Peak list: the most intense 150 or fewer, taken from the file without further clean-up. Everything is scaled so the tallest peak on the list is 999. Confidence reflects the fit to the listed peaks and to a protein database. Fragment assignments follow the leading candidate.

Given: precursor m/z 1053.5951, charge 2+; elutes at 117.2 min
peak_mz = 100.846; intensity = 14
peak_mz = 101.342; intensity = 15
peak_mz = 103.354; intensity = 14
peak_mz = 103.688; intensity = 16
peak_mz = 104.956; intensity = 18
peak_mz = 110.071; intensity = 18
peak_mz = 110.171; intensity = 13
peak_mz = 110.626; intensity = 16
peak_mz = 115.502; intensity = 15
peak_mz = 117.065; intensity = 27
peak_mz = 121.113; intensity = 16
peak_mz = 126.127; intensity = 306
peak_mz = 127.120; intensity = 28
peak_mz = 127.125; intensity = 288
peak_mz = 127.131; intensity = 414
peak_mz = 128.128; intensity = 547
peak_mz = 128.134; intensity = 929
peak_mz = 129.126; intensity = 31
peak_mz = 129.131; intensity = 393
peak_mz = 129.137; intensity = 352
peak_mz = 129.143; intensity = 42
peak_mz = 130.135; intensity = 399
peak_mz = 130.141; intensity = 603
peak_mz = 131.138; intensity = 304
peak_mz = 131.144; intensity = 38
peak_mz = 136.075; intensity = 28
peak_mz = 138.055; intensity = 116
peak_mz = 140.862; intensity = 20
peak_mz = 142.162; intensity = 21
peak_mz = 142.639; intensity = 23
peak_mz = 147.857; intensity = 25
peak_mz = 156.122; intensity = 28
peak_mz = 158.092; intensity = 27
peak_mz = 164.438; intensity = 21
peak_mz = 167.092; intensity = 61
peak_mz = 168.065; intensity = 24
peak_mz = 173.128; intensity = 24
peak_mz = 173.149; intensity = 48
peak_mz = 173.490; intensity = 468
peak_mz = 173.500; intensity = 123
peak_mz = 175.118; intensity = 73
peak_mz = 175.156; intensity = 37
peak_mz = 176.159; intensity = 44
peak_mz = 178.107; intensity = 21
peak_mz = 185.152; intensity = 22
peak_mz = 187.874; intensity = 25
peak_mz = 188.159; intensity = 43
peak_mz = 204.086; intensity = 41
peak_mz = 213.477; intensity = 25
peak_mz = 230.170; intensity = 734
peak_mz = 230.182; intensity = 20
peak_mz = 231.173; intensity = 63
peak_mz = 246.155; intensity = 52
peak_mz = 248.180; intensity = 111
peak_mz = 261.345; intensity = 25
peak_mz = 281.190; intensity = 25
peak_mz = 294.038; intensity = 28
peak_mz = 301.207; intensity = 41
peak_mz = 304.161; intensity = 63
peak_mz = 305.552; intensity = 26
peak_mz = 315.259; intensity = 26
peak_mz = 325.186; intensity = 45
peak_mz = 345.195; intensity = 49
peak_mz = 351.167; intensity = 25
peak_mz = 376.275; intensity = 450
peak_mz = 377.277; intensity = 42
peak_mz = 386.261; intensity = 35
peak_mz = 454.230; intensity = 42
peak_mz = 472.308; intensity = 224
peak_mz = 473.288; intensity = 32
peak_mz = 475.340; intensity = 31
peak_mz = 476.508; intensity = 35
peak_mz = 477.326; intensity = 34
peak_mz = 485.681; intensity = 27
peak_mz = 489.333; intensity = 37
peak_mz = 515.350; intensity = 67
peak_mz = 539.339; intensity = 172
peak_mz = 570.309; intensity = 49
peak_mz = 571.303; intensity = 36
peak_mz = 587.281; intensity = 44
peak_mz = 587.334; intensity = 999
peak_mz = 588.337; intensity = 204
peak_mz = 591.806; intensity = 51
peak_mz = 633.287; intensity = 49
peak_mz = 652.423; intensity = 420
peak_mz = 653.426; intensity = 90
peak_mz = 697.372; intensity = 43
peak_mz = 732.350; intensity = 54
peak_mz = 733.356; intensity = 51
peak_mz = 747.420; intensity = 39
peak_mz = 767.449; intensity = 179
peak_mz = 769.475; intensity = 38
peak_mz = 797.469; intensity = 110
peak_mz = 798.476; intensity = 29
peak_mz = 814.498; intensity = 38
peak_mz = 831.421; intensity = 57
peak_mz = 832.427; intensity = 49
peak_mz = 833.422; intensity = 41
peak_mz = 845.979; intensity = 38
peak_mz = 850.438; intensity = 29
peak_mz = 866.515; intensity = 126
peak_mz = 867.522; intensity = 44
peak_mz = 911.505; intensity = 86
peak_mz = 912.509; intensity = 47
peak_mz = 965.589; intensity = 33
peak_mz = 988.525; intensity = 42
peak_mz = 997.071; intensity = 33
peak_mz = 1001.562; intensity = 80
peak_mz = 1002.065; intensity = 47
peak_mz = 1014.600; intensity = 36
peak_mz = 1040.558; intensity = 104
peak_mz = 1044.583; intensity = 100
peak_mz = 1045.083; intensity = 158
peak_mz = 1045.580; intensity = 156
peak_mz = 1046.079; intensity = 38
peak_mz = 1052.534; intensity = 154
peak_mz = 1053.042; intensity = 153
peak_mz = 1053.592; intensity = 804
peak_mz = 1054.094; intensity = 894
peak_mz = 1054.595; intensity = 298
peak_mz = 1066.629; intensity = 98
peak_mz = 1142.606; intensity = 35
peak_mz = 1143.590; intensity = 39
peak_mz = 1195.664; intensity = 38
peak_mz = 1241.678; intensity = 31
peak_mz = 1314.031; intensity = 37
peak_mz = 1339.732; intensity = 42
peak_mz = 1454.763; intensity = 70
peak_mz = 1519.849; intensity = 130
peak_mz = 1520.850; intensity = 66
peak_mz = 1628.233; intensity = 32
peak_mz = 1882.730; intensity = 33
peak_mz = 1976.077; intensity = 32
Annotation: b3 = 587.334 | reporter = 128.134 | precursor++ iso1 = 1054.094 | precursor++ = 1053.592 | cleaved tag = 230.170 | reporter = 130.141 | reporter = 128.128 | y1 = 376.275 | y3 = 652.423 | reporter = 127.131 | reporter = 130.135 | reporter = 129.131 | reporter = 129.137 | reporter = 126.127 | reporter = 131.138 | precursor++ iso2 = 1054.595 | reporter = 127.125 | b2 = 472.308 | b3 iso1 = 588.337 | y4 = 767.449 | y2 = 539.339 | precursor-NH3++ = 1045.083 | precursor-NH3++ iso1 = 1045.580 | y11 = 1519.849 | y5 = 866.515 | b5 = 797.469 | b7 = 1040.558 | precursor-H2O++ = 1044.583 | y7 = 1066.629 | y3 iso1 = 653.426 | b6 = 911.505 | b11 = 1454.763 | y11 iso1 = 1520.850 | cleaved tag iso1 = 231.173 | b3-NH3 = 570.309 | b6 iso1 = 912.509 | int PLN = 325.186 | y5 iso1 = 867.522 | y1 iso1 = 377.277 | b10 = 1339.732 | int PLNE = 454.230 | reporter = 129.143 | y8 = 1195.664 | reporter = 131.144 | precursor-NH3++ iso2 = 1046.079 | a5 = 769.475 | b8++ = 571.303 | y6 = 965.589 | int K(tmt)D = 473.288 | reporter = 129.126 | b5 iso1 = 798.476 | Y immonium = 136.075 | reporter = 127.120
Suggested sequence: NK(tmt)DPLNETVVDLYK(tmt) 0.99
Formula: C89[13C]8H158N20[15N]2O29; Precursor mass error: -0.8 ppm; Observed mass: 2105.176 Da

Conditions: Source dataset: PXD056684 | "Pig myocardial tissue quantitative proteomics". The sample material stems from Sus scrofa domesticus. The protein sample was treated with trypsin for digestion. MS/MS on Orbitrap Fusion, fragmentation by HCD.